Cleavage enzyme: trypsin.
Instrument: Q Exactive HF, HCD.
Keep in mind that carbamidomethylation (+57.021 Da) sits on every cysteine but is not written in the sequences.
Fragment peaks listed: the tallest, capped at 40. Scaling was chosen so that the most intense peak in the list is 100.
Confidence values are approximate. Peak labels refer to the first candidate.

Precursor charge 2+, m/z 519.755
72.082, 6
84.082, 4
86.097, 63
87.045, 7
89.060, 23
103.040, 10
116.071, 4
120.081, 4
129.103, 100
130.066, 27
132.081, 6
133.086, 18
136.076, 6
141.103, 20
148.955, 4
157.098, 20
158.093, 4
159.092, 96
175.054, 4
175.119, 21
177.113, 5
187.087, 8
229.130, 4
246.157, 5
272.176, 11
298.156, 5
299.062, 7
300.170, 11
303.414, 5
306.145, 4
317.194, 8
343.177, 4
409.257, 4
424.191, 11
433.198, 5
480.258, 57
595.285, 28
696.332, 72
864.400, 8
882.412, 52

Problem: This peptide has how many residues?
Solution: It has 8 residues.

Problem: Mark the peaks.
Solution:
ion	m/z
y1+	175.119
y2+	246.157
y3+	317.194
y4+	480.258
y5+	595.285
y6+	696.332
y7+	882.412
b1+	157.098
b2+	343.177
y1-NH3+	158.093
y2-NH3+	229.130
y3-NH3+	300.170
y7-NH3++	433.198
a1+	129.103
internal-YAA	306.145
Imm-L/I	86.097
Imm-Y	136.076
Imm-W	159.092

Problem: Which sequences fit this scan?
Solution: [Carbamyl]-IWTDYAAR
Confidence in the match: 0.90
Alternative assignments: n/a

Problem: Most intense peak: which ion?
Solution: m/z 129.103 is assigned as a1+, that is, the first residue (I), charge 1+, minus CO.

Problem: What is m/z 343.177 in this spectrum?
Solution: The ion b2+ accounts for m/z 343.177: the first 2 residues (IW), charge 1+.